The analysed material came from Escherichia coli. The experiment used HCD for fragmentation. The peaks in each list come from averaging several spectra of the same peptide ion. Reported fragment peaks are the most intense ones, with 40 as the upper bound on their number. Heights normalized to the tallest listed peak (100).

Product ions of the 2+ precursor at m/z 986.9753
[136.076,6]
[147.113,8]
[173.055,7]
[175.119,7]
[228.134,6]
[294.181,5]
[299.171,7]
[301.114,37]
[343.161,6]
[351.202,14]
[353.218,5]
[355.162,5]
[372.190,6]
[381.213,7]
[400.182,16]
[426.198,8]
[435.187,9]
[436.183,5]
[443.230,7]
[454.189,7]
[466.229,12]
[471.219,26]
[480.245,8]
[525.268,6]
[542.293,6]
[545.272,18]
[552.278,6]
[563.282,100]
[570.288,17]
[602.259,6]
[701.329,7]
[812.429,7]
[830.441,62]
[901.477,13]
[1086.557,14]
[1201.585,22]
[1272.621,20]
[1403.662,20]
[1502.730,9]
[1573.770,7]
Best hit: GDQVAVMAN[Deamidated]GQAPGLPN[Deamidated]GFK [99%]
Elemental formula: C85H133N23O29S; Monoisotopic mass: 1971.9360 Da; Backbone bonds with an ion: 15 of 19; Species: Escherichia coli
Labelled peaks: 563.282 (y_5), 830.441 (y_8), 301.114 (b_3), 471.219 (b_5), 1201.585 (y_12), 1272.621 (y_13), 1403.662 (y_14), 570.288 (b_6), 400.182 (b_4), 1086.557 (y_11), 351.202 (y_3), 901.477 (y_9), 466.229 (y_4), 1502.730 (y_15), 147.113 (y_1), 480.245 (internal PGLPN[Deamidated]), 1573.770 (y_16), 173.055 (b_2), 443.230 (a_5), 454.189 (b_5-NH3), 701.329 (b_7), 299.171 (internal QVA), 552.278 (b_6-H2O), 228.134 (internal QV), 343.161 (internal DQV), 542.293 (a_6), 372.190 (a_4), 294.181 (y_2)